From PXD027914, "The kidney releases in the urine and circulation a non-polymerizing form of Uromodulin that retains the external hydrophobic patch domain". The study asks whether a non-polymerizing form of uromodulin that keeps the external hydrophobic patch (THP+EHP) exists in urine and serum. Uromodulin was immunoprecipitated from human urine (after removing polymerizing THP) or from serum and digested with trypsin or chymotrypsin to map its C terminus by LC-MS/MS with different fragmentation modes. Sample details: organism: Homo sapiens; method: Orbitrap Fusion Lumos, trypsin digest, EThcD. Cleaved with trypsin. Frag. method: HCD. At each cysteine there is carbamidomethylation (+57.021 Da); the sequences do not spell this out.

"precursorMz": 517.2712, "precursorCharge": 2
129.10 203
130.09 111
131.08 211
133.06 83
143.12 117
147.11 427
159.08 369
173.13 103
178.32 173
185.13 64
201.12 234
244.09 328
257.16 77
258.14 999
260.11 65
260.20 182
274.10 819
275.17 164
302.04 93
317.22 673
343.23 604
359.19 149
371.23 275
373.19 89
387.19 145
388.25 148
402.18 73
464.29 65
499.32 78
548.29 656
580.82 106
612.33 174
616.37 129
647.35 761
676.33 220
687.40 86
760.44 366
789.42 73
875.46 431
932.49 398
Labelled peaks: y1 +K 147.11 | y2 +Q 275.17 | y3 +I 388.25 | y4 +C 548.29 | y5 +V 647.35 | y6 +L 760.44 | y7 +D 875.46 | y8 +G 932.49 | b2 +TG 159.08 | b3 +D 274.10 | b4 +L 387.19 | y1-H2O 129.10 | y1-NH3 130.09 | y2-H2O 257.16 | y2-NH3 258.14 | y3-NH3 371.23 | a2 131.08 | a4 359.19 | int(VC) 260.11 | int(LVC) 373.19 | int(CIQ) 402.18
Likeliest peptide: TGDLVCIQK - 0.99
Modifications: only the fixed ones
Error: +0.5 ppm
Bond coverage: 8 of 8
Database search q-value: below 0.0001
Measured neutral mass: 1032.528 Da